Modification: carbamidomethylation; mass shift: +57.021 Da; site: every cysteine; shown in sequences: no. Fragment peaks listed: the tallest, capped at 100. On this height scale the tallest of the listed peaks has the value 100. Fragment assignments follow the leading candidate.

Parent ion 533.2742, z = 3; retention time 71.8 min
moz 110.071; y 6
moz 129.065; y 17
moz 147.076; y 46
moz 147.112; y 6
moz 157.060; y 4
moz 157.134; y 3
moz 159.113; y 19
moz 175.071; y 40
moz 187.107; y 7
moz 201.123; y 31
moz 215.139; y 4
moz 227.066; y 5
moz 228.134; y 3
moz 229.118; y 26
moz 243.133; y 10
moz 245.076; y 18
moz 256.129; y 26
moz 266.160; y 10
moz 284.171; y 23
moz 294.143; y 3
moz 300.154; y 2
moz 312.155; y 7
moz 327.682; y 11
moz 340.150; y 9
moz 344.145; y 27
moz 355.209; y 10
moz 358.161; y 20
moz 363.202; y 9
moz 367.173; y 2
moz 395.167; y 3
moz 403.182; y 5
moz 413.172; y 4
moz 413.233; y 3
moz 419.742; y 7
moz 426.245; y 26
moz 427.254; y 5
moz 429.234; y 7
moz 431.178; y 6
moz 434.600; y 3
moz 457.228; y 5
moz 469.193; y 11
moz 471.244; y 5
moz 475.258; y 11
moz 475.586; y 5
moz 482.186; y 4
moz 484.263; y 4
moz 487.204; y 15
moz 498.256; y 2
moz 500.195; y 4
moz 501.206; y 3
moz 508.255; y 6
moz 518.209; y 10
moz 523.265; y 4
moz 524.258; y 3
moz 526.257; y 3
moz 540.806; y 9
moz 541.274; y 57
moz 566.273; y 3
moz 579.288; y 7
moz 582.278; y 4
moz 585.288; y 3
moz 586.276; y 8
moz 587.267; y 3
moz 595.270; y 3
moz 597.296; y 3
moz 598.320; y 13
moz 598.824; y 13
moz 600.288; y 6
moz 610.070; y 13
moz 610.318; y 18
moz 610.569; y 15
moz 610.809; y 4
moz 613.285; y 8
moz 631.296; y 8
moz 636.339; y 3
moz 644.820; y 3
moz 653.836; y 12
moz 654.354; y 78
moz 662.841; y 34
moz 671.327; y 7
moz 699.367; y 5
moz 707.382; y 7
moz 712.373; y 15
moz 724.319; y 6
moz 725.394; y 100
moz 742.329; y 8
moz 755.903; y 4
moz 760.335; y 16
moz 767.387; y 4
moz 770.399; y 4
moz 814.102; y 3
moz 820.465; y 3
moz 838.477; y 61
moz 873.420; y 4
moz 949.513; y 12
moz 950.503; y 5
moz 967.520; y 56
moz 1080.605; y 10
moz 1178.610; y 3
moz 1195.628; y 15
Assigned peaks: 147.112 y1 +K; 284.171 y2 +H; 355.209 y3 +A; 426.245 y4 +A; 541.274 y5 +D; 654.354 y6 +L; 327.682 y6(2+); 725.394 y7 +A; 363.202 y7(2+); 838.477 y8 +L; 419.742 y8(2+); 967.520 y9 +E; 484.263 y9(2+); 1080.605 y10 +I; 540.806 y10(2+); 1195.628 y11 +D; 598.320 y11(2+); 662.841 y12(2+) +E; 712.373 y13(2+) +V; 175.071 b2 +SS; 403.182 b4 +VE; 518.209 b5 +D; 631.296 b6 +I; 760.335 b7 +E; 873.420 b8 +L; 266.160 y2-H2O; 523.265 y5-H2O; 707.382 y7-H2O; 820.465 y8-H2O; 949.513 y9-H2O; 475.258 y9-H2O(2+); 1178.610 y11-NH3; 653.836 y12-H2O(2+); 157.060 b2-H2O; 256.129 b3-H2O; 500.195 b5-H2O; 613.285 b6-H2O; 742.329 b7-H2O; 147.076 a2; 159.113 internal-SV-CO; 187.107 internal-SV; 201.123 internal-VE-CO; 215.139 internal-IE-CO; 227.066 internal-ED-H2O; 229.118 internal-VE; 243.133 internal-IE; 245.076 internal-ED; 300.154 internal-ALD; 340.150 internal-EDI-H2O; 344.145 internal-VED; 358.161 internal-EDI; 395.167 internal-DAAH; 427.254 internal-IELA; 431.178 internal-SVED; 457.228 internal-VEDI; 471.244 internal-DIEL; 487.204 internal-EDIE; 110.071 imm. H; 598.824 y11(2+) 13C
Peptide call: SSVEDIELALDAAHK
Estimated confidence: 99%
Formula: C68H112N18O26 | Explained intensity: 82% | Backbone bonds with an ion: 13 of 14 | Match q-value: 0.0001 | Observed mass: 1596.801 Da | Order taken from the database: none

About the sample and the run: The digestion used trypsin. Mass spectrometer: LTQ Orbitrap. Fragmentation method: HCD.